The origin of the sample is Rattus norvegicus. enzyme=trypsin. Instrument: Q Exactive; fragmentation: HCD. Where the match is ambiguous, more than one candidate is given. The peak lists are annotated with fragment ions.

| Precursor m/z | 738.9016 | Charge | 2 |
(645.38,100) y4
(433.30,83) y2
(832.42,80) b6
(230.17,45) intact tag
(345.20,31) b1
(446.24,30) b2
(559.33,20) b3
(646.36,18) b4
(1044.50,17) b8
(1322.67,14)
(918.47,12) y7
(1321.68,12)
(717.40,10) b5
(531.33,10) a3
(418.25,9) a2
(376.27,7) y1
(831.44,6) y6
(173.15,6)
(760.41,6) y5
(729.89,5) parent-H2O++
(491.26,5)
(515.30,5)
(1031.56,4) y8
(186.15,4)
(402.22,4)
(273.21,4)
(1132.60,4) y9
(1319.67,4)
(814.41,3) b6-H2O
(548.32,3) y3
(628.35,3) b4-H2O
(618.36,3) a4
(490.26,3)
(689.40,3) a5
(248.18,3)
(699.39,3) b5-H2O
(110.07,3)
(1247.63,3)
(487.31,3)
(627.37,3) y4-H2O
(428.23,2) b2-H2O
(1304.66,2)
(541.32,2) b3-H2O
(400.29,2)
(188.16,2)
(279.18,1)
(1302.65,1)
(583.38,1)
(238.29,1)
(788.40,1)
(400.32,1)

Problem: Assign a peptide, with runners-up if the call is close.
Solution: [TMT6plex]-DTISADPDGK[TMT6plex]
Est. probability: 99%

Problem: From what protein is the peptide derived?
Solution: Marker of proliferation Ki-67 (Mki67, D4A0Y6), residues 126 to 135; number of other genes with the same peptide: 1.

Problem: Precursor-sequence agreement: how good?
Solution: Since the calculated m/z is 738.9009, the error works out to +0.9 ppm.

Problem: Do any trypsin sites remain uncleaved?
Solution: Zero missed sites.